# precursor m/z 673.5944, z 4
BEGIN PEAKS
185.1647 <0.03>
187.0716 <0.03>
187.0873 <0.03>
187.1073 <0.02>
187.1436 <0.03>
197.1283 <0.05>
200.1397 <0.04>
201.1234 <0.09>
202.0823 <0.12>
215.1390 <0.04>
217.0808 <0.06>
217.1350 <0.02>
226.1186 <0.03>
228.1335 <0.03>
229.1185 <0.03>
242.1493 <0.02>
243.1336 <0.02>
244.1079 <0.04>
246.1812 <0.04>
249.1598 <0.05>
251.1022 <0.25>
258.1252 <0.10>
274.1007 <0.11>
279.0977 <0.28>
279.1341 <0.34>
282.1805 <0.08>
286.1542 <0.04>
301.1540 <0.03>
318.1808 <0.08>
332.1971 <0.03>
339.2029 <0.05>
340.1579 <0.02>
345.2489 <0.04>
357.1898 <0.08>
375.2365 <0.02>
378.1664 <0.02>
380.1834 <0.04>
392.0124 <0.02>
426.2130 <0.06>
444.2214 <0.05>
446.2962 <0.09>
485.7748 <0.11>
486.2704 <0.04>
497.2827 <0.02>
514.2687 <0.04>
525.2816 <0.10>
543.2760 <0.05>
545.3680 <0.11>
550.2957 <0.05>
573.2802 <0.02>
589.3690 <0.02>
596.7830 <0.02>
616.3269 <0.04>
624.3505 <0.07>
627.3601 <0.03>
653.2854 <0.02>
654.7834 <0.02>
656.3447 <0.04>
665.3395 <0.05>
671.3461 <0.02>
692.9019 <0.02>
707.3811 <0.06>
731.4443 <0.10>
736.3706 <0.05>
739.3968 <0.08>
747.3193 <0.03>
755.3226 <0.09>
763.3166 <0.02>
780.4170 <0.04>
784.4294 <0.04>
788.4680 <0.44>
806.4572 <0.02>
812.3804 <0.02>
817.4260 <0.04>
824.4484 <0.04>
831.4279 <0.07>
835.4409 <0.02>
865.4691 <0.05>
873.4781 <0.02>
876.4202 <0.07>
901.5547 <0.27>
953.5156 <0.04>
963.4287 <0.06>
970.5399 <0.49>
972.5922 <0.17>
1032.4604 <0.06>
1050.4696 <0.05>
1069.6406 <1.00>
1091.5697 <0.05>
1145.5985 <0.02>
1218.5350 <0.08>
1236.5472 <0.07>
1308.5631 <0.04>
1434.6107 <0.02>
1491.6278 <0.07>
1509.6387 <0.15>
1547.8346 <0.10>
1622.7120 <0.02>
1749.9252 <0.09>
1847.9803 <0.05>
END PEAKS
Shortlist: {"SNYFNHLSSWSEGIPALGWVTVVK": "firm"}
Mods: none; Precursor error: -0.3 ppm; Matched intensity: 50%; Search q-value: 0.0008; Protein match: Adenylyl cyclase-associated protein (NEMVEDRAFT_v1g161560, A7RQH5); Protein positions: 122-145; Residues the ladder does not order: S1-N2, Y3-H6, L7-S8, S11-G13, V23-K24
Peak identities: 187.0716 (int. EG); 201.1234 (int. LS); 202.0823 (b_2); 215.1390 (y_4-17^2+); 217.0808 (int. SE); 242.1493 (int. ALG); 244.1079 (int. GW); 246.1812 (y_2); 282.1805 (int. IPA); 286.1542 (int. WV); 339.2029 (int. GIPA); 345.2489 (y_3); 357.1898 (int. LGW); 444.2214 (int. GWVT); 446.2962 (y_4); 486.2704 (int. WVTV); 525.2816 (int. PALGW); 545.3680 (y_5); 624.3505 (int. PALGWV); 653.2854 (b_11-18^2+); 731.4443 (y_6); 755.3226 (b_13^2+); 763.3166 (b_6); 788.4680 (y_7); 901.5547 (y_8); 963.4287 (b_8); 972.5922 (y_9); 1032.4604 (b_9-18); 1050.4696 (b_9); 1069.6406 (y_10); 1218.5350 (b_10-18); 1236.5472 (b_10); 1434.6107 (b_12-18); 1491.6278 (b_13-18); 1509.6387 (b_13); 1622.7120 (b_14)

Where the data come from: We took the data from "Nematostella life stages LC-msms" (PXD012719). The specimen is from Nematostella vectensis. The proteins were cleaved with trypsin. What were the spectra measured on? Q Exactive. Fragment m/z values are singly charged equivalents where a charge could be assigned, and as recorded otherwise.